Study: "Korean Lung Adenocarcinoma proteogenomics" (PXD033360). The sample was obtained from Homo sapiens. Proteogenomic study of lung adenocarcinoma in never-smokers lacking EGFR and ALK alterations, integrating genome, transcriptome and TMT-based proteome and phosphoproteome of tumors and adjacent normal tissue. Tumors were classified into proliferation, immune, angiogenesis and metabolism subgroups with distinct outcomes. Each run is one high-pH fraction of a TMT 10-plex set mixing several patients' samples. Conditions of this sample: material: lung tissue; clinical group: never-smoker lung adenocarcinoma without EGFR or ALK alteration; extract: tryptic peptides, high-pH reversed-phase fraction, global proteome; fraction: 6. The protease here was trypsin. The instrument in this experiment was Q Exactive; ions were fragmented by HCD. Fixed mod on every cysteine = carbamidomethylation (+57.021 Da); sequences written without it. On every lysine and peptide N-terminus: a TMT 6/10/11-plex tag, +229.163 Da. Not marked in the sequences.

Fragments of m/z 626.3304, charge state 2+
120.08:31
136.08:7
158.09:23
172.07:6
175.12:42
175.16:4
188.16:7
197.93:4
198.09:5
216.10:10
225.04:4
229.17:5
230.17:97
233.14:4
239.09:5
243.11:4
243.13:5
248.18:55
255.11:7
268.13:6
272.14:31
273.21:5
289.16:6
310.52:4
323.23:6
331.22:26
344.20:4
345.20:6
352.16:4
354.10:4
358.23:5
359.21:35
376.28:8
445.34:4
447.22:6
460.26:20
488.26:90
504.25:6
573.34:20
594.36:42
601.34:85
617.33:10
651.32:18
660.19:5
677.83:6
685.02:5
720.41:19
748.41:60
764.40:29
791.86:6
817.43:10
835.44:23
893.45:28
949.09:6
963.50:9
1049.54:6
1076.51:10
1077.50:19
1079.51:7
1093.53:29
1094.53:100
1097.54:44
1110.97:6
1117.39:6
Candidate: EEIFSQNR (99%)
Modified residues: only the fixed ones; Monoisotopic mass: 1250.6458 Da; Precursor error: +0.4 ppm; Matched intensity: 61%; Cleavages seen: 7 of 7; Protein: Myosin-14 (MYH14, Q7Z406); Residues: 1686-1693; Order not shown by the fragments: none
Peaks accounted for: 120.08: immonium F | 158.09: y1-NH3 | 175.12: y1 | 198.09: SQ-H2O internal | 216.10: SQ internal | 230.17: whole tag | 243.11: QN internal | 243.13: EI internal | 272.14: y2-NH3 | 289.16: y2 | 331.22: a1 | 359.21: b1 | 460.26: a2 | 488.26: b2 | 504.25: y4 | 573.34: a3 | 601.34: b3 | 617.33: precursor-H2O^2+ | 651.32: y5 | 720.41: a4 | 748.41: b4 | 764.40: y6 | 817.43: b5-H2O | 835.44: b5 | 893.45: y7 | 963.50: b6